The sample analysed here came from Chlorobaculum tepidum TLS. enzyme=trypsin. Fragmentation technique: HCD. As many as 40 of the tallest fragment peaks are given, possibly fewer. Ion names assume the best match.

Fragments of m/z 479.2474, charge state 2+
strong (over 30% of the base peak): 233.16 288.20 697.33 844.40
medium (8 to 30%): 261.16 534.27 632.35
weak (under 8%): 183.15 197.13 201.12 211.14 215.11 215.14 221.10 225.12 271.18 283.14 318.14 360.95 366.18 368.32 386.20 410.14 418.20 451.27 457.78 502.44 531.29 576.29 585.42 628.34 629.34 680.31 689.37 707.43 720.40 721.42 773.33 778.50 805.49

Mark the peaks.
y2 at 288.20 | y4 at 534.27 | y5 at 697.33 | y6 at 844.40 | b2 at 261.16 | y2-NH3 at 271.18 | y3-NH3 at 386.20 | y5-NH3 at 680.31 | a2 at 233.16 | internal YMD at 410.14

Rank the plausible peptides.
IFYMDIR, probability 0.99